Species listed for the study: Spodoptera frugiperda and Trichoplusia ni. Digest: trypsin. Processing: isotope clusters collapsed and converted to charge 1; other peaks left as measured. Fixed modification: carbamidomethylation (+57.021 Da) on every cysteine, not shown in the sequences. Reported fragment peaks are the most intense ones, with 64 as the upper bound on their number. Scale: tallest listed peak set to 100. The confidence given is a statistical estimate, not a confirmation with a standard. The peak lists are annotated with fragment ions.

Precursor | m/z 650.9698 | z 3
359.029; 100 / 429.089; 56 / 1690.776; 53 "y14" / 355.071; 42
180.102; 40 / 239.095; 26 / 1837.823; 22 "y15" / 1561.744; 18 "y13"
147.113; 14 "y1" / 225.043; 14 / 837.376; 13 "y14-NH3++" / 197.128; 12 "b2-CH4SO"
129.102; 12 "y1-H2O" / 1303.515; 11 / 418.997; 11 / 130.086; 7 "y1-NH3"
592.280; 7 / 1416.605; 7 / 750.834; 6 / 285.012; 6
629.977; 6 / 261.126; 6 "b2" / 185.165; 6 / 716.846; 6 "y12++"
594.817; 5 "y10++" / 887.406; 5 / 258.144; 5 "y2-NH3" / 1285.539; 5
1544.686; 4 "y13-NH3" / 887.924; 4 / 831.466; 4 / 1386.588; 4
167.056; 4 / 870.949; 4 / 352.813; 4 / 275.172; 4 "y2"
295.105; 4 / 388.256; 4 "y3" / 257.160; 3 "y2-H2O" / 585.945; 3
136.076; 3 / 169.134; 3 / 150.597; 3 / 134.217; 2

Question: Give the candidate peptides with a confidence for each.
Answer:
* LM[Oxidation]EEEDGERELTDLQK - 0.99

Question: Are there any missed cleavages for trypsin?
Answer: It contains 1, located after R9.